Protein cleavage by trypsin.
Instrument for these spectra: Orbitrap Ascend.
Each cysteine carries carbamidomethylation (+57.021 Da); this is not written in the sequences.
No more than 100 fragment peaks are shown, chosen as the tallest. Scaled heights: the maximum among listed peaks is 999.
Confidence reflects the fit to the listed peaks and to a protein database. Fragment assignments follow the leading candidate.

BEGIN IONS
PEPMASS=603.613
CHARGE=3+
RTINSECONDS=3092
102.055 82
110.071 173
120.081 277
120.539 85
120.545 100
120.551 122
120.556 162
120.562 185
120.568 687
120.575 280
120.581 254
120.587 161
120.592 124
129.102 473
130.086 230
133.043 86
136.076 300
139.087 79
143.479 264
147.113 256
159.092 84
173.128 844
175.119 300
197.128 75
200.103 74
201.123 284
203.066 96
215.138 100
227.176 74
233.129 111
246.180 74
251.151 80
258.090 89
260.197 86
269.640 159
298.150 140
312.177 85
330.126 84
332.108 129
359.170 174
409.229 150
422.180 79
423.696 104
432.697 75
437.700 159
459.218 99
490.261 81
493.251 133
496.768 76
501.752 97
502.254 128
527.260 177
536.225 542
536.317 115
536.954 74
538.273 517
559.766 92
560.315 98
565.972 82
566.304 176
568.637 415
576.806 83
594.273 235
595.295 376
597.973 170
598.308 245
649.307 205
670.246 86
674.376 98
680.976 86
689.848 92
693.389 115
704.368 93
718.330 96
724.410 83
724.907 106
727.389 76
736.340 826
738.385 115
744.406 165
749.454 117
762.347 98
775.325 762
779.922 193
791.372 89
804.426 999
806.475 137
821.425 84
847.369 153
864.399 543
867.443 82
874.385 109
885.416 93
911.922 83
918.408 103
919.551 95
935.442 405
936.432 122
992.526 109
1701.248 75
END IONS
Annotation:
| m/z | ion |
|---|---|
| 175.119 | y(1) |
| 422.180 | y(3) |
| 536.225 | y(4) |
| 649.307 | y(5) |
| 736.340 | y(6) |
| 864.399 | y(7) |
| 432.697 | y(7)^2+ |
| 935.442 | y(8) |
| 359.170 | b(3) |
| 775.325 | b(7) |
| 874.385 | b(8) |
| 718.330 | y(6)-H2O |
| 847.369 | y(7)-NH3 |
| 423.696 | y(7)-H2O^2+ |
| 918.408 | y(8)-NH3 |
| 459.218 | y(8)-H2O^2+ |
| 527.260 | b(5)-H2O |
| 120.081 | imm(F) |
| 133.043 | imm(C(cam)) |
Putative peptide: (+26.02)-QGFSVDDVAQSLNCSR
Match confidence: very likely
Monoisotopic mass: 1807.8159 Da; Matched intensity: 27%; Bonds covered: 9 of 15; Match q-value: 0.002; Measured neutral mass: 1807.817 Da